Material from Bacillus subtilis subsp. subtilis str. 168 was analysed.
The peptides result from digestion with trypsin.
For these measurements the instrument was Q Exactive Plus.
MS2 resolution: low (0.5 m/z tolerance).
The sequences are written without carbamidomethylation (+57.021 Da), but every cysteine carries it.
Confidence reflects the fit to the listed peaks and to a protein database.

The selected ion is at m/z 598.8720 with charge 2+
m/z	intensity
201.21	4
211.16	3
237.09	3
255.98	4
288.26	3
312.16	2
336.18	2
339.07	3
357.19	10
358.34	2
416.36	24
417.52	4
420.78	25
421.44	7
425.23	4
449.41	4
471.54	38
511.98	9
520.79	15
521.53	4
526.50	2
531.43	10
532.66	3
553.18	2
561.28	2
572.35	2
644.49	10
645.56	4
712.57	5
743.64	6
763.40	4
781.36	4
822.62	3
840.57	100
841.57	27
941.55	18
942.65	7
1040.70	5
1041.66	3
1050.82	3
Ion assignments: 416.36 y3, 531.43 y4, 644.49 y5, 743.64 y6, 840.57 y7, 420.78 y7++, 941.55 y8, 471.54 y8++, 1040.70 y9, 520.79 y9++, 357.19 b4, 781.36 b8, 1050.82 b10, 822.62 y7-H2O, 511.98 y9-H2O++, 763.40 b8-H2O, 358.34 b4 isotope, 417.52 y3 isotope, 645.56 y5 isotope, 841.57 y7 isotope, 942.65 y8 isotope, 1041.66 y9 isotope
Sequence: GVVTPVIDLRK, confident, 99%
Modifications: none
Elemental formula: C54H97N15O15
Precursor mass error: +0.5 ppm
Intensity explained: 85%
Bond coverage: 8 of 10
From protein: Chemotaxis protein CheW (cheW, P39802)
Taxon: Bacillus subtilis
Precursor neutral mass: 1195.729 Da
Residues whose order the peaks leave open: G1-V2, L9-R10